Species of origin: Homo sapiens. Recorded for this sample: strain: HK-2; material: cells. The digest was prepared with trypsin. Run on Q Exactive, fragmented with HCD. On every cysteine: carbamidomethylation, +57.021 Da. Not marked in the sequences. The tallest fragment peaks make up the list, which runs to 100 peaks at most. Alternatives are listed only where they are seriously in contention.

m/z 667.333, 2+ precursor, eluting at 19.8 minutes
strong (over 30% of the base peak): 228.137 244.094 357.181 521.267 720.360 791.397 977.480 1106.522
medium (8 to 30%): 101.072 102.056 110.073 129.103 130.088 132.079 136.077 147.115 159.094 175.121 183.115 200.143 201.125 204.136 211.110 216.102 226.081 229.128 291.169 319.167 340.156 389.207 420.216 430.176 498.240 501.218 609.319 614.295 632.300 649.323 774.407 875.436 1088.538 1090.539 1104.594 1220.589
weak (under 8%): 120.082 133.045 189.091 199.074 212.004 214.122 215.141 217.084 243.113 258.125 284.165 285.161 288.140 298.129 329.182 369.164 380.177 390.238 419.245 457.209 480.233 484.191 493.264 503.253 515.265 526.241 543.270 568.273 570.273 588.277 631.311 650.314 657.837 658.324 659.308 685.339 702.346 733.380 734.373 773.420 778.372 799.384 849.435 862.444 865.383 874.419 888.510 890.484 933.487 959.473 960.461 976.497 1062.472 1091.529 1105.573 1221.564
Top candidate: INEWAAQTTDGK
Confidence in the match: very high
Close rivals: -
Modified residues: none
Formula: C57H88N16O21
Monoisotopic mass: 1332.6310 Da
Matched intensity: 61%
Cleavages seen: 10 of 11
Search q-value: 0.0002
Protein match: Serpin H1 (SERPINH1, P50454)
Protein positions: 173-184
Protein's organism: Homo sapiens
Cleavage: one end was not made by the enzyme
Marked peaks:
* 791.397 = y8
* 228.137 = b2
* 720.360 = y7
* 977.480 = y9
* 357.181 = b3
* 521.267 = y5
* 1106.522 = y10
* 244.094 = internal NE
* 649.323 = y6
* 129.103 = y1-H2O
* 204.136 = y2
* 159.094 = imm(W)
* 211.110 = b2-NH3
* 420.216 = y4
* 147.115 = y1
* 632.300 = y6-NH3
* 340.156 = b3-NH3
* 102.056 = imm(E)
* 319.167 = y3
* 216.102 = internal NE-CO
* 200.143 = a2
* 430.176 = internal NEW
* 614.295 = b5
* 101.072 = imm(Q)
* 501.218 = internal NEWA
* 130.088 = y1-NH3
* 631.311 = y6-H2O
* 960.461 = y9-NH3
* 959.473 = y9-H2O
* 658.324 = precursor-H2O^2
* 480.233 = y9-H2O^2
* 329.182 = a3
* 217.084 = internal TD
* 702.346 = y7-H2O
* 199.074 = internal TD-H2O
* 685.339 = b6
* 189.091 = internal TD-CO
* 258.125 = internal WA
* 503.253 = y5-H2O
* 526.241 = b4-NH3